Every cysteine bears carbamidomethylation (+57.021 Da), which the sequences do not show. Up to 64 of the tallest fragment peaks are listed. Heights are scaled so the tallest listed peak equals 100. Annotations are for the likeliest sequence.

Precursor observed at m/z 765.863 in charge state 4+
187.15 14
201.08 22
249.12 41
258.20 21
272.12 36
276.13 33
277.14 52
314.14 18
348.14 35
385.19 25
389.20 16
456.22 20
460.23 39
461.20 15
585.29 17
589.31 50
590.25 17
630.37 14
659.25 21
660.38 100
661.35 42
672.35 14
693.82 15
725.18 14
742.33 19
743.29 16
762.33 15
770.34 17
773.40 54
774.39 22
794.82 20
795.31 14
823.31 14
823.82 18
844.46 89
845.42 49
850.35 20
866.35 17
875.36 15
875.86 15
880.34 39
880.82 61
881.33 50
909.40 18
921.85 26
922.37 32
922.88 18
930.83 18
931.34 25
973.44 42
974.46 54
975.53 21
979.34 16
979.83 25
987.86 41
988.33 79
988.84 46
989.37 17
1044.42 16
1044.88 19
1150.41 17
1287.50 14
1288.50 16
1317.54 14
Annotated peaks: 276.13 -> y2, 389.20 -> y3, 460.23 -> y4, 589.31 -> y5, 660.38 -> y6, 773.40 -> y7, 844.46 -> y8, 973.44 -> y9, 277.14 -> b2, 348.14 -> b3, 1150.41 -> b9, 1287.50 -> b10, 693.82 -> b11²⁺, 823.82 -> b14²⁺, 880.82 -> b15²⁺, 931.34 -> b16²⁺, 988.33 -> b17²⁺, 659.25 -> b17³⁺, 1044.88 -> b18²⁺, 258.20 -> y2-H2O, 921.85 -> b16-H2O²⁺, 249.12 -> a2, 794.82 -> b13²⁺ or y15²⁺, 461.20 -> y4 isotope, 590.25 -> y5 isotope, 661.35 -> y6 isotope, 774.39 -> y7 isotope, 845.42 -> y8 isotope
Possible sequences:
1) FEAYGW(+31.99)HVQHVSDGNTNLEAIAEAIEK | fair, 80%
2) another sequence or form | speculative, 20%

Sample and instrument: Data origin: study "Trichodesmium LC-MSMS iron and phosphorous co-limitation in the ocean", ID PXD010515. Material from Trichodesmium erythraeum IMS101 was analysed. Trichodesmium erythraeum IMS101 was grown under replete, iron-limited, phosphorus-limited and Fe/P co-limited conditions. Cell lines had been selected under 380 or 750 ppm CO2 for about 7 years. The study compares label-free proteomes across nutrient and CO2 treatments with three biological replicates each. Conditions of this sample: strain: IMS101. Cleavage enzyme: trypsin. Spectra from Orbitrap Fusion. MS2 resolution: low (0.5 m/z tolerance).